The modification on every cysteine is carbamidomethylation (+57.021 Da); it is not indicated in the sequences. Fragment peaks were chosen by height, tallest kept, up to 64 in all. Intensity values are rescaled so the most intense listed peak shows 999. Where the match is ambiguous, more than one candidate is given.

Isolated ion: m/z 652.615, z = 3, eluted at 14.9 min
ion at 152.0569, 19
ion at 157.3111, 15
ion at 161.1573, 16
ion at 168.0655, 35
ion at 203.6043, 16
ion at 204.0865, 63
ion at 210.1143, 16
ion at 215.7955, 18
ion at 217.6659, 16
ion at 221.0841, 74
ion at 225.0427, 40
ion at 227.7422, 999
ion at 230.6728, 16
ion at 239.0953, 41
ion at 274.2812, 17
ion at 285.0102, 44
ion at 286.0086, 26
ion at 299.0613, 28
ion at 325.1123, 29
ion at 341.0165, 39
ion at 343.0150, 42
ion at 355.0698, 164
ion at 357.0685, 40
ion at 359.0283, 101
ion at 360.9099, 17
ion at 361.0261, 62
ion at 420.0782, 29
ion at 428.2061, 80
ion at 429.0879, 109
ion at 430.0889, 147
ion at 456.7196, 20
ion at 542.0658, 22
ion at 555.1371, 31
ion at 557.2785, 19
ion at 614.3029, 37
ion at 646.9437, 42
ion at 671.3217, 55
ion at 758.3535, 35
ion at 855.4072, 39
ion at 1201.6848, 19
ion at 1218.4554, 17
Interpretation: GGGGGGNNGGSGGASGPSGGGGGGGPR 60%
Measured neutral mass: 1954.823 Da
Peak assignments: y11^2 (428.2061), y9 (671.3217), prec-NH3^3 (646.9437), y11 (855.4072), y8 (614.3029), y10 (758.3535), y12^2 (456.7196), y7 (557.2785)

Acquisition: Peptides were generated by digestion with trypsin. Acquired with HCD fragmentation.